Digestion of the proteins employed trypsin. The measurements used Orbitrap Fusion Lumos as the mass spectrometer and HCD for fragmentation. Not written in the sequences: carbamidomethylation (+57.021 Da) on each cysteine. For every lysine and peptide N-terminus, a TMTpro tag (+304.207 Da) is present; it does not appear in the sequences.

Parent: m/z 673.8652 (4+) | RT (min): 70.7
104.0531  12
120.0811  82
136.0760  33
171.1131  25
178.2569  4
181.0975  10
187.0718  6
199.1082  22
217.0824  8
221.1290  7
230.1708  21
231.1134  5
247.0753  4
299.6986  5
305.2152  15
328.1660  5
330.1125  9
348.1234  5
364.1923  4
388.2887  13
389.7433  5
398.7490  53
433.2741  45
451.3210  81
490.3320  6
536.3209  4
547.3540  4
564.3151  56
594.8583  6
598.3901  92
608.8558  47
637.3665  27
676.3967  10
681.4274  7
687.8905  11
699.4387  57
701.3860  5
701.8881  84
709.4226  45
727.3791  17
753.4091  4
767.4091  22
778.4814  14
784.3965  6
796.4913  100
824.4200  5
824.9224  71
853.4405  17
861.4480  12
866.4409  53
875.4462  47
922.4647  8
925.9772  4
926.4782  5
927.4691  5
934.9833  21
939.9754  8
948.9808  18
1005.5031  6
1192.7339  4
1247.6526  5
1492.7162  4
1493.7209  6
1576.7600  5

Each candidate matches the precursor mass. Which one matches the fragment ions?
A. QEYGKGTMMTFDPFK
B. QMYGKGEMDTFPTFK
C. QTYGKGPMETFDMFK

Option B. Matches (b and y ions) = 4 for A, 17 for B and 4 for C.

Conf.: 99%
Peak identities:
Imm-M: 104.0531
Imm-F: 120.0811
Imm-Y: 136.0760
PT-CO internal: 171.1131
PT-H2O internal: 181.0975
GE internal: 187.0718
PT internal: 199.1082
DT internal: 217.0824
MD internal: 247.0753
y2^2: 299.6986
cleaved tag: 305.2152
MDT-H2O internal: 330.1125
MDT internal: 348.1234
y4-H2O^2: 389.7433
y4^2: 398.7490
b1: 433.2741
y1: 451.3210
GK internal: 490.3320
a2: 536.3209
GKG internal: 547.3540
b2: 564.3151
y2: 598.3901
b5^2: 608.8558
b6^2: 637.3665
GKGE internal: 676.3967
y3-H2O: 681.4274
y3: 699.4387
b7^2: 701.8881
b3: 727.3791
b8^2: 767.4091
y4-H2O: 778.4814
b4: 784.3965
y4: 796.4913
b9^2: 824.9224
b10-H2O^2: 866.4409
b10^2: 875.4462
b11-H2O^2: 939.9754
b11^2: 948.9808